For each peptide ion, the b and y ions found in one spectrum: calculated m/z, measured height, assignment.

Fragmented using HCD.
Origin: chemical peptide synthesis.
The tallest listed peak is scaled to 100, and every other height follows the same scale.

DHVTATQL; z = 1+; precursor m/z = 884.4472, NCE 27
253.093	68 b2
260.160	7 y2
352.162	100 b3
361.208	8 y3
432.245	2 y4
453.209	53 b4
524.246	51 b5
533.293	13 y5
625.294	49 b6
632.361	9 y6
753.353	40 b7
769.420	7 y7

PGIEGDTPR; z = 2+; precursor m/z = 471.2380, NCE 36
155.081	87 b2
175.119	17 y1
268.166	16 b3
272.172	16 y2
373.219	55 y3
397.208	3 b4
488.246	5 y4
545.268	53 y5
674.310	70 y6
787.394	26 y7
844.416	100 y8

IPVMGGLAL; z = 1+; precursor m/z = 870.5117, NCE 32
203.139	5 y2
211.144	43 b2
310.213	53 b3
441.253	24 b4
498.274	17 b5
555.296	100 b6
561.307	17 y6
668.380	42 b7
739.417	36 b8
757.428	45 y8

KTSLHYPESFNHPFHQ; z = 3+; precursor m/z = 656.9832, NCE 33
147.076	100 y1
159.095	6 b3++
230.150	5 b2
284.135	47 y2
284.166	7 b5++
333.161	8 y5++
365.698	4 b6++
390.183	4 y6++
414.224	7 b7++
430.266	7 b4
431.204	9 y3
463.717	2 y7++
478.745	4 b8++
507.233	7 y8++
528.257	54 y4
567.325	32 b5
571.754	2 y9++
595.796	2 b10++
620.281	24 y10++
652.817	4 b11++
665.315	7 y5
701.812	7 y11++
721.347	8 b12++
730.388	23 b6
769.873	2 b13++
770.342	6 y12++
779.358	7 y6
843.407	5 b14++
870.400	4 y14++
911.937	7 b15++
920.924	6 y15++
926.427	4 y7
1013.459	9 y8
1142.501	3 y9
1239.554	19 y10
1304.627	5 b11
1402.617	2 y11

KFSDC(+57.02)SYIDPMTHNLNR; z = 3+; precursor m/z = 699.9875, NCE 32
175.119	8 y1
276.171	6 b2
289.162	4 y2
327.178	15 y5++
363.203	3 b3
377.701	19 y6++
402.246	8 y3
443.222	8 y7++
478.230	9 b4
491.748	100 y8++
516.289	29 y4
549.261	8 y9++
558.737	2 b9++
605.803	2 y10++
607.263	2 b10++
638.260	4 b5
653.348	34 y5
687.335	3 y11++
725.292	12 b6
730.851	2 y12++
754.395	42 y6
810.867	3 y13++
885.436	15 y7
888.356	19 b7
905.400	1 b15++
911.896	7 y15++
982.489	54 y8
985.430	6 y16++
1001.440	6 b8
1097.516	18 y9
1116.467	39 b9
1210.600	6 y10
1344.560	1 b11
1373.663	2 y11

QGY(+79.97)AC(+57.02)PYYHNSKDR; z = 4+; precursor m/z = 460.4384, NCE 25
175.119	4 y1
290.146	1 y2
310.162	1 y5++
378.691	14 y6++
393.856	33 y9+++
429.117	5 b3
447.200	2 y10+++
460.223	72 y7++
500.154	20 b4
505.273	3 y4
541.754	26 y8++
570.896	2 y13+++
590.281	100 y9++
619.316	10 y5
660.185	8 b5
670.296	2 y10++
705.815	1 y11++
756.375	5 y6
919.438	4 y7

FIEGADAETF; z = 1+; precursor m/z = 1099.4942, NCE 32
166.086	30 y1
261.160	100 b2
267.134	36 y2
390.202	33 b3
396.177	5 y3
447.224	28 b4
518.261	12 b5
633.288	37 b6
704.325	15 b7
833.368	6 b8

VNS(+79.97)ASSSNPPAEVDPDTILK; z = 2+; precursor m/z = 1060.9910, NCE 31
147.113	3 y1
214.119	4 b2
260.197	5 y2
381.117	4 b3
474.329	6 y4
539.186	3 b5
647.848	21 y12++
686.408	55 y6
801.435	13 y7
827.293	5 b8
900.504	6 y8
1029.546	7 y9
1100.583	6 y10
1197.636	21 y11
1294.689	100 y12
1408.732	9 y13
1495.764	4 y14
1582.796	3 y15
1669.828	3 y16

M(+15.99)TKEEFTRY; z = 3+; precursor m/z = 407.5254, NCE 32
182.081	18 y1
293.653	3 y4++
338.182	20 y2
439.230	100 y3
486.743	16 y7++
586.298	50 y4
635.271	4 b5
715.341	33 y5
844.384	48 y6

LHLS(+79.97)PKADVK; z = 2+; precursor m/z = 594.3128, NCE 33
147.113	35 y1
246.181	92 y2
251.150	100 b2
361.208	6 y3
364.234	23 b3
432.245	8 y4
469.241	1 y8++
471.726	6 b8++
531.233	5 b4
537.771	26 y9++
560.340	2 y5
657.393	31 y6
756.380	2 b6
824.391	7 y7
827.418	2 b7
937.475	13 y8
942.444	38 b8
1041.513	6 b9